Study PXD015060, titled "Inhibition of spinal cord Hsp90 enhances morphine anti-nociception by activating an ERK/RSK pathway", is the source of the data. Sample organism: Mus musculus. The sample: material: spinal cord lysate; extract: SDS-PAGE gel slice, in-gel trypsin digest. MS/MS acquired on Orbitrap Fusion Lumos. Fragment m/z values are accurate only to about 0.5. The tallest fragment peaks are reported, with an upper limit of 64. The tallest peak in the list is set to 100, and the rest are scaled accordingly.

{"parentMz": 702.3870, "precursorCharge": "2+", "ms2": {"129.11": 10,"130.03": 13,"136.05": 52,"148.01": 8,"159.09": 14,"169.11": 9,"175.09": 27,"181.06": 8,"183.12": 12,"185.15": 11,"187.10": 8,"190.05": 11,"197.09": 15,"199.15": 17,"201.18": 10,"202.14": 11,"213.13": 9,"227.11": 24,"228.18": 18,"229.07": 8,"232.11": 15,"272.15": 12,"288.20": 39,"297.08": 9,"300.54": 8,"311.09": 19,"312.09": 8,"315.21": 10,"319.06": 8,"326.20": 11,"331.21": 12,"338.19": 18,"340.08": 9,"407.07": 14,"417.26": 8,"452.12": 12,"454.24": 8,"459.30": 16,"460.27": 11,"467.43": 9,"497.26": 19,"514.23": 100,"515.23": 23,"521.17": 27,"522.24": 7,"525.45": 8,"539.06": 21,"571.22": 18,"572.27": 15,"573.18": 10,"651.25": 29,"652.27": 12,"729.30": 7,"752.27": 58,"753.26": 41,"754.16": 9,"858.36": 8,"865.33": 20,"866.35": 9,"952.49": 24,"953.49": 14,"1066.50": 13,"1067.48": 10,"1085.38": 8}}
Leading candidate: [-17.0265]-QLLNSITHPEIR, probability 0.99
Monoisotopic mass: 1402.7569 Da
Precursor error: +1.8 ppm
Organism: Mus musculus
Precursor neutral mass: 1402.759 Da
Residues the ladder does not order: Q1-L3
Peak assignments: 175.09 -> y1 | 197.09 -> a2 | 288.20 -> y2 | 338.19 -> b3 | 417.26 -> y3 | 452.12 -> b4 | 497.26 -> y4-17 | 514.23 -> y4 | 515.23 -> y4 M+1 | 521.17 -> b5-18 | 539.06 -> b5 | 651.25 -> y5 | 752.27 -> y6 | 865.33 -> y7 | 866.35 -> y7 M+1 | 952.49 -> y8 | 953.49 -> y8 M+1 | 1066.50 -> y9 | 1067.48 -> y9 M+1